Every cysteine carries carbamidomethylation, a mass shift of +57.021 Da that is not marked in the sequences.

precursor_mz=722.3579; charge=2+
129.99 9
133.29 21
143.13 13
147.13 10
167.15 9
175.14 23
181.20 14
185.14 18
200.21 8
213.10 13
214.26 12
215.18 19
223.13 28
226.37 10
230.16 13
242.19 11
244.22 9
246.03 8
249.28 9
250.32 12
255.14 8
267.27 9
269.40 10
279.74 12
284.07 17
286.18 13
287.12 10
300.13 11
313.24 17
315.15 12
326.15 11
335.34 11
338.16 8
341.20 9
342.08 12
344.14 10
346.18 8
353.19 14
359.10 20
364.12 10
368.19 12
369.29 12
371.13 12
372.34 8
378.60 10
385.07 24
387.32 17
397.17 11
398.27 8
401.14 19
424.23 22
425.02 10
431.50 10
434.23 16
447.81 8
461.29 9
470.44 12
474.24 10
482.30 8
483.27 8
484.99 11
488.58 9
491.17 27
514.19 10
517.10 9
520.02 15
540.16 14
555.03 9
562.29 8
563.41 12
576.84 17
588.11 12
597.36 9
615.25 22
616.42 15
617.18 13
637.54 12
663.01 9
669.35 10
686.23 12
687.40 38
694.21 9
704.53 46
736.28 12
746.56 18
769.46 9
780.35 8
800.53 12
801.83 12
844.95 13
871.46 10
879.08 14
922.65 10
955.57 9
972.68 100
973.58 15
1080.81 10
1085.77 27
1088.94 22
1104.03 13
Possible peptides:
1) NDEIGDLAQALER (99%)
Mods: none; Chemical formula: C59H98N18O24; Matched intensity: 23%; Bonds covered: 7 of 12; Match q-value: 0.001; Protein: histidine kinase (DR_1829, Q9RTD6); Species: Deinococcus radiodurans
Peak labels: 175.14 y1; 616.42 y5; 687.40 y6; 800.53 y7; 972.68 y9; 1085.77 y10; 230.16 b2; 359.10 b3; 286.18 y2-18; 955.57 y9-17; 213.10 b2-17; 341.20 b3-18; 342.08 b3-17; 973.58 y9 M+1

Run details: Digestion was done with trypsin. Fragmented using HCD. Fragments were measured at unit resolution, so match them within 0.5 m/z.